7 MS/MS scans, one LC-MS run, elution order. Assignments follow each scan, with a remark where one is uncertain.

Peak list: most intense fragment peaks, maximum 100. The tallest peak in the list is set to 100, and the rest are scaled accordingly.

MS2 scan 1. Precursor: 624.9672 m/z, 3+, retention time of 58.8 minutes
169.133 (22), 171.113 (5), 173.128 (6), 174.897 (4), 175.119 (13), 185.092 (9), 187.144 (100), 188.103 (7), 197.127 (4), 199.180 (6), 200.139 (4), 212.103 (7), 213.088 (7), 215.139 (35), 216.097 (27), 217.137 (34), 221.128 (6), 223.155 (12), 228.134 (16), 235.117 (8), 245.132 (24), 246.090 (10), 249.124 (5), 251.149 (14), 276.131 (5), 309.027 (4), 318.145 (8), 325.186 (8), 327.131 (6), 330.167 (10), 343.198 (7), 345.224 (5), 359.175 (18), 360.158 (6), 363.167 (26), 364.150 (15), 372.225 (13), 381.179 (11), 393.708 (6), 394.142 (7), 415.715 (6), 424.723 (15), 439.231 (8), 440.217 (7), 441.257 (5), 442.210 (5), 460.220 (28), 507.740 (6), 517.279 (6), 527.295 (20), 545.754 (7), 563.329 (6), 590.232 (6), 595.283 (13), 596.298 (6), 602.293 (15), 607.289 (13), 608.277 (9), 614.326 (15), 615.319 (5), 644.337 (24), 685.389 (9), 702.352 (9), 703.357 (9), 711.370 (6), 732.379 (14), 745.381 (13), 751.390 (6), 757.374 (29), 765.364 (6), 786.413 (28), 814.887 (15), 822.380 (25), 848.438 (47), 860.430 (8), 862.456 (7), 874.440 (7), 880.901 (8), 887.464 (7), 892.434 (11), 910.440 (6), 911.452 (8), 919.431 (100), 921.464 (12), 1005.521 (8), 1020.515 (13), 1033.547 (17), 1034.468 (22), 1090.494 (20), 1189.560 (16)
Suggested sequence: IMDPNIVGSEH[Carbamidomethyl]YDVAR
ID confidence: 30%
Competing matches: IMDPNIVGSEHYD[Carbamidomethyl]VAR, 5%
Ions assigned (best match): 175.119: y1, 217.137: a2, 245.132: b2, 345.224: y3, 360.158: b3, 545.754: y9 2+, 595.283: y10 2+, 757.374: y13 2+, 814.887: y14 2+, 910.440: b9-NH3, 1090.494: y9, 1189.560: y10

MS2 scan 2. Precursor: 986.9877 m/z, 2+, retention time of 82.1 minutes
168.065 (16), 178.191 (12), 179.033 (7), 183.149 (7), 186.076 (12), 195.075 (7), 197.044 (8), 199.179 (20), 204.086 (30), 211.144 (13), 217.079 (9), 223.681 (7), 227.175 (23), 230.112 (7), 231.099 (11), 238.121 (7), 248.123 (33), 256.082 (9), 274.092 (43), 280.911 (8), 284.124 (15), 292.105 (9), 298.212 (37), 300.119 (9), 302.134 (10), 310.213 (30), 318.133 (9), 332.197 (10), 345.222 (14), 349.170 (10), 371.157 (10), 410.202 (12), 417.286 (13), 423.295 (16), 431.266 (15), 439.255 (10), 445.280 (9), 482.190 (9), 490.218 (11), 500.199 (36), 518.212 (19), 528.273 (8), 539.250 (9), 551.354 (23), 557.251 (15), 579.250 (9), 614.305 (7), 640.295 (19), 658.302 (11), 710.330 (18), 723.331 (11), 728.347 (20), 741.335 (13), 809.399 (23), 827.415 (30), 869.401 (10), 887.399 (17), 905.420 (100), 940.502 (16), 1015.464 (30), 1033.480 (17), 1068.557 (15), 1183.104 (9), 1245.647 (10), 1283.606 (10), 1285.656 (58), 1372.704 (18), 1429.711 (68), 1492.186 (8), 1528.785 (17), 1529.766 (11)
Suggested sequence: EATDTPIVIQPASATETTQ
ID confidence: 90%
Mods: none; Precursor error: -1.4 ppm; Taxon: Homo sapiens
Ions assigned: 230.112: y2-H2O, 231.099: y2-NH3, 248.123: y2, 284.124: b3-H2O, 302.134: b3, 310.213: PIV internal, 349.170: y3, 423.295: PIVI internal, 490.218: a5, 500.199: b5-H2O, 518.212: b5, 551.354: PIVIQ internal, 710.330: b7-H2O, 728.347: b7, 809.399: b8-H2O, 827.415: b8, 887.399: y9-H2O, 905.420: y9, 940.502: b9, 1015.464: y10-H2O, 1033.480: y10, 1068.557: b10, 1245.647: y12

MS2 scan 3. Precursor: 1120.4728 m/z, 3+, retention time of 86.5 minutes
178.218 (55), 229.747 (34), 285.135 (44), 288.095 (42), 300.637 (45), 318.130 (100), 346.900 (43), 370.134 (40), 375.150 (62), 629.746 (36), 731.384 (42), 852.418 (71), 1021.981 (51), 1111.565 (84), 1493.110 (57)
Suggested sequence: FHFHTVTIQIEDYSEDMKDC[Carbamidomethyl]QAC[Carbamidomethyl]QGPSD isolated at M+1
ID confidence: 60%
Ions assigned: 285.135: b2, 318.130: y3, 375.150: y4, 852.418: b7-H2O, 1111.565: b9

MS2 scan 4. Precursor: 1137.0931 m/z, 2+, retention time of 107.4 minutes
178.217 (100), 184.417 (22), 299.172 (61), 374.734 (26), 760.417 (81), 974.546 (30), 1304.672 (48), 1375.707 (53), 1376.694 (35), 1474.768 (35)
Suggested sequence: AVQLMQQVASN[Deamidated]GATLPSALSASK
ID confidence: 85%
Mods: deamidation on N11; Precursor error: -0.7 ppm; Taxon: Homo sapiens
Ions assigned: 299.172: b3, 760.417: y8, 974.546: y10, 1304.672: y14, 1375.707: y15, 1474.768: y16

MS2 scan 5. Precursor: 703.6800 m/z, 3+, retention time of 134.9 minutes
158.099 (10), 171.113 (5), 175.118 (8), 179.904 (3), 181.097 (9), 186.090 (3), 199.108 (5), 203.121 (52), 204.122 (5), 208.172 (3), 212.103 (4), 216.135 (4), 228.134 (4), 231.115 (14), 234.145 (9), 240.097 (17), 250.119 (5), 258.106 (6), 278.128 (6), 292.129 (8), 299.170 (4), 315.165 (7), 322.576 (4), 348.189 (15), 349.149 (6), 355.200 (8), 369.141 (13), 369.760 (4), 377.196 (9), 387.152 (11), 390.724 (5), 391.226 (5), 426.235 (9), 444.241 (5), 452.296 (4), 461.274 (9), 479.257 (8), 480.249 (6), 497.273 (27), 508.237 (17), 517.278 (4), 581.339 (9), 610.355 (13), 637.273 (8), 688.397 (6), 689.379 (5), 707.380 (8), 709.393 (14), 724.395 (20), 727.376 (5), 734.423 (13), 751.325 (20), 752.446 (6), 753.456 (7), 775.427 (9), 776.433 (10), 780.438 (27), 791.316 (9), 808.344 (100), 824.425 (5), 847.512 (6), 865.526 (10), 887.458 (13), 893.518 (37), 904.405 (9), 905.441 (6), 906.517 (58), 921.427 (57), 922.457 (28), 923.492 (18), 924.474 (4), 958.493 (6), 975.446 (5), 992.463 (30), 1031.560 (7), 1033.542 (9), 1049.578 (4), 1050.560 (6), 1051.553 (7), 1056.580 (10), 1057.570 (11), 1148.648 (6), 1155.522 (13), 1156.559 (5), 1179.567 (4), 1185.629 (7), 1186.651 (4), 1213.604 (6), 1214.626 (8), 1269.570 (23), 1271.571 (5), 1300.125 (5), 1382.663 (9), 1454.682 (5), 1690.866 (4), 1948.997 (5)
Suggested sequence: MVPTINAINYALGNEMVCR
ID confidence: 99%
Mods: none; Precursor error: -1.7 ppm; Taxon: Homo sapiens
Ions assigned: 175.118: y1, 203.121: a2, 204.122: a2 M+1, 231.115: b2, 278.128: y2, 299.170: INA internal, 348.189: YAL internal, 349.149: NYA internal, 377.196: y3, 426.235: PTIN internal, 497.273: PTINA internal, 508.237: y4, 610.355: PTINAI internal, 637.273: y5, 727.376: b7, 751.325: y6, 791.316: y7-NH3, 808.344: y7, 904.405: y8-NH3, 921.427: y8, 975.446: y9-NH3, 992.463: y9, 1155.522: y10, 1269.570: y11, 1382.663: y12

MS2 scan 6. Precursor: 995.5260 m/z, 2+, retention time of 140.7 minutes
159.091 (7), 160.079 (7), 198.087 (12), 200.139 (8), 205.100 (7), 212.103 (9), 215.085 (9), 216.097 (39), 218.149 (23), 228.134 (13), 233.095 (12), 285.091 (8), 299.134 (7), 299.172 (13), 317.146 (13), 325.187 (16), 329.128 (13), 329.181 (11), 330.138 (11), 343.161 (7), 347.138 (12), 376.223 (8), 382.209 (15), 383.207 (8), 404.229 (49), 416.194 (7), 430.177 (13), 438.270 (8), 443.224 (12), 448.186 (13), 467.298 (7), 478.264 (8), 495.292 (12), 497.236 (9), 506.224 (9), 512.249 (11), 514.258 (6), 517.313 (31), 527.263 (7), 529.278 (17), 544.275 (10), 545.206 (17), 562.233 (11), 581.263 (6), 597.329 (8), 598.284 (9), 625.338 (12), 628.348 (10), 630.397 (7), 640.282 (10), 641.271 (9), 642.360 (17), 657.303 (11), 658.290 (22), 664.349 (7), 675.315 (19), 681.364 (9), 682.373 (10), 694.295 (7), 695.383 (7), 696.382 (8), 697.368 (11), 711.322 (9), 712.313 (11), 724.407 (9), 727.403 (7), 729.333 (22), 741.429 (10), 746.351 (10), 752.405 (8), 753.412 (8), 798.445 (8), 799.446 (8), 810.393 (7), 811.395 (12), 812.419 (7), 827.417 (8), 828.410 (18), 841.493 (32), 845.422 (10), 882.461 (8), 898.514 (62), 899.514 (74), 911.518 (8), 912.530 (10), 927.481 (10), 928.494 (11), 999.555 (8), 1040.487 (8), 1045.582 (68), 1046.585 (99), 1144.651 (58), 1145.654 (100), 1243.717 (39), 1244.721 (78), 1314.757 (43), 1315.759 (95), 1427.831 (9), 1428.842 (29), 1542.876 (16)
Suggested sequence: unidentified

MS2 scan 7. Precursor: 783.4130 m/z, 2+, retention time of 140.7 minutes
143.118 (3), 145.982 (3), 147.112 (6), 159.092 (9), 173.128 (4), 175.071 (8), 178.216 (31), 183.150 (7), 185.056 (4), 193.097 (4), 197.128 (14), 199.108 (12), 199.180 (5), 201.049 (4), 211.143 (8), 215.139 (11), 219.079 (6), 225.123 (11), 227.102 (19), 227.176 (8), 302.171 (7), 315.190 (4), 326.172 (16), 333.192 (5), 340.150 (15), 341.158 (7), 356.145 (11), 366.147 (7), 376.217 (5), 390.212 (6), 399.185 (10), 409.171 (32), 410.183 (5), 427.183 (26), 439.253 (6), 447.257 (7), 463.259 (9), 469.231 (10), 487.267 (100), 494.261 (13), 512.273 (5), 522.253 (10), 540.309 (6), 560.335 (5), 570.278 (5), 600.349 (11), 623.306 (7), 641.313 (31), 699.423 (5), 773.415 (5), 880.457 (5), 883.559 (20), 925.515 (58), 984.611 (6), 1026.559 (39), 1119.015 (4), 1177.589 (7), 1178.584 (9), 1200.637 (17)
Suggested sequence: [Glu->pyro-Glu]-ELDSITPEVLPGWK
ID confidence: 75%
Ions assigned: 147.112: y1, 159.092: immonium W, 183.150: LP-CO internal, 197.128: a2, 199.108: TP internal, 211.143: LP internal, 215.139: IT internal, 225.123: b2, 227.102: PE internal, 302.171: SIT internal, 326.172: PEV internal, 333.192: y2, 340.150: b3, 341.158: PGW internal, 390.212: y3, 399.185: a4, 409.171: b4-H2O, 427.183: b4, 439.253: PEVL internal, 463.259: y8 2+, 487.267: y4, 522.253: b5-H2O, 600.349: y5, 623.306: b6-H2O, 641.313: b6, 699.423: y6, 925.515: y8, 1026.559: y9

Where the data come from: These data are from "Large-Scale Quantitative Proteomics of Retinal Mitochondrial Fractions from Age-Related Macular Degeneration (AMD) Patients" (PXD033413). Species of origin: Homo sapiens. The sample: material: retinal pigment epithelium, organelle-enriched fraction; clinical group: early AMD (Minnesota Grading System stage 2). The protease used was trypsin. Run on Orbitrap Fusion Lumos.